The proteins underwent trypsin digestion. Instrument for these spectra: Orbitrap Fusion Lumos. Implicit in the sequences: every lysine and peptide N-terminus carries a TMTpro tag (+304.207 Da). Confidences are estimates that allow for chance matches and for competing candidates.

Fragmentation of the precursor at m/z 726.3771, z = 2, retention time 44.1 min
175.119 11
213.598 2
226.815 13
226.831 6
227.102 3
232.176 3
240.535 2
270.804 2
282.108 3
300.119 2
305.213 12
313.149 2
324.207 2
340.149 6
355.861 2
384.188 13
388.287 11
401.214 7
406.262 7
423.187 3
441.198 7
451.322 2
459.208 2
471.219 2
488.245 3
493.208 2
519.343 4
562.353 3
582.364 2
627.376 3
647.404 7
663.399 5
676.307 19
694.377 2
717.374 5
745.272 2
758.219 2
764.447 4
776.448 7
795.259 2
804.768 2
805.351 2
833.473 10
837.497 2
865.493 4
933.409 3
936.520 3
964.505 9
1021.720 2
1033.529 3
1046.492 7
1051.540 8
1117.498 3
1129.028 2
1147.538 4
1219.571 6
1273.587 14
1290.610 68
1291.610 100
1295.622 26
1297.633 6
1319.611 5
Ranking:
1. TLQEGMSPER (99%)
PTMs: only the fixed ones; Calculated monoisotopic mass: 1450.7411 Da; Explained intensity: 30%; Cleavages seen: 8 of 9; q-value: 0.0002
Marked peaks: 175.119 -> y(1), 401.214 -> y(3), 488.245 -> y(4), 676.307 -> y(6), 805.351 -> y(7), 933.409 -> y(8), 1046.492 -> y(9), 406.262 -> b(1), 519.343 -> b(2), 647.404 -> b(3), 776.448 -> b(4), 833.473 -> b(5), 964.505 -> b(6), 1051.540 -> b(7), 384.188 -> y(3)-NH3, 471.219 -> y(4)-NH3, 1033.529 -> b(7)-H2O, 936.520 -> a(6), 717.374 -> p-H2O 2+, 305.213 -> whole tag